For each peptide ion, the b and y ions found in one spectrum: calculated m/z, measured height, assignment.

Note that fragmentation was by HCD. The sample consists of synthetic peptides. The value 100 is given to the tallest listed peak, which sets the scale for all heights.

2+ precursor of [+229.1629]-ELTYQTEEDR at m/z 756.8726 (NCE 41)
175.12	100	y(1)
290.15	32	y(2)
359.21	57	b(1)
419.19	15	y(3)
472.30	32	b(2)
548.23	7	y(4)
573.34	51	b(3)
649.28	7	y(5)
736.41	22	b(4)
864.47	24	b(5)
940.40	13	y(7)
965.51	6	b(6)
1041.45	13	y(8)
1154.53	16	y(9)
1338.63	10	b(9)

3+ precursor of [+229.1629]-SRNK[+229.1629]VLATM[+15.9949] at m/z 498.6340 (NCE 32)
166.05	100	y(1)
237.16	13	b(2)++
267.10	42	y(2)
338.14	9	y(3)
472.81	11	b(4)++
473.30	9	b(2)
522.34	40	b(5)++
578.88	77	b(6)++
614.40	100	b(7)++
664.92	70	b(8)++

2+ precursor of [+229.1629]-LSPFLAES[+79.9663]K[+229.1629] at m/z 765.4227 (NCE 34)
343.25	90	b(1)
376.28	58	y(1)
430.29	100	b(2)
674.41	21	b(4)
787.49	28	b(5)
858.53	19	b(6)
987.57	14	b(7)

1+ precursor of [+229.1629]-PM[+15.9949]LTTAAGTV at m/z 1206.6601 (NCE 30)
327.22	3	b(1)
474.26	47	b(2)
587.34	58	b(3)
620.33	2	y(7)
688.39	67	b(4)
789.44	70	b(5)
860.47	100	b(6)
931.51	85	b(7)
988.53	33	b(8)
1089.58	30	b(9)

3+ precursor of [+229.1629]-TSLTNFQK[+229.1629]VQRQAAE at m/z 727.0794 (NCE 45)
148.06	35	y(1)
219.10	19	y(2)
331.22	69	b(1)
418.25	100	b(2)
531.33	63	b(3)
574.29	21	y(5)
632.38	46	b(4)
689.91	17	b(8)++
717.41	9	y(10)++
739.44	7	b(9)++
746.42	54	b(5)
801.42	20	y(7)
803.47	9	b(10)++
893.49	14	b(6)
1021.55	15	b(7)

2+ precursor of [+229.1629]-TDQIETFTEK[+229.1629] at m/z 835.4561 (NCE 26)
331.22	19	b(1)
376.28	50	y(1)
446.24	100	b(2)
505.32	15	y(2)
574.30	22	b(3)
606.37	22	y(3)
687.39	29	b(4)
753.43	19	y(4)
816.43	31	b(5)
854.48	29	y(5)
917.48	11	b(6)
983.52	21	y(6)
1064.55	9	b(7)
1096.61	11	y(7)
1224.67	31	y(8)
1294.64	10	b(9)
1339.69	8	y(9)

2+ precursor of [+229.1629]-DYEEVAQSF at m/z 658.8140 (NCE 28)
166.09	26	y(1)
253.12	52	y(2)
345.20	2	b(1)
381.18	8	y(3)
508.26	4	b(2)
637.30	10	b(3)
766.35	90	b(4)
865.41	100	b(5)
936.45	83	b(6)
1064.51	42	b(7)
1151.54	3	b(8)

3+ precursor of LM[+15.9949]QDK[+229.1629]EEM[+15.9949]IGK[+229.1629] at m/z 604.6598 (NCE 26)
261.13	29	b(2)
273.69	6	y(3)++
347.21	11	y(4)++
376.28	24	y(1)
411.73	9	y(5)++
431.24	7	b(5)++
433.30	100	y(2)
495.76	18	b(6)++
546.38	54	y(3)
560.28	33	b(7)++
633.80	37	b(8)++
654.88	12	y(7)++
690.34	20	b(9)++
693.42	35	y(4)
712.40	21	y(8)++
776.43	69	y(9)++
822.46	21	y(5)
951.50	9	y(6)

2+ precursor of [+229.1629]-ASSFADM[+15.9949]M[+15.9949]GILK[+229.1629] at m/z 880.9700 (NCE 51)
301.21	100	b(1)
376.28	66	y(1)
388.24	69	b(2)
475.27	74	b(3)
489.36	29	y(2)
622.34	42	b(4)
659.47	9	y(4)
693.38	20	b(5)
808.40	49	b(6)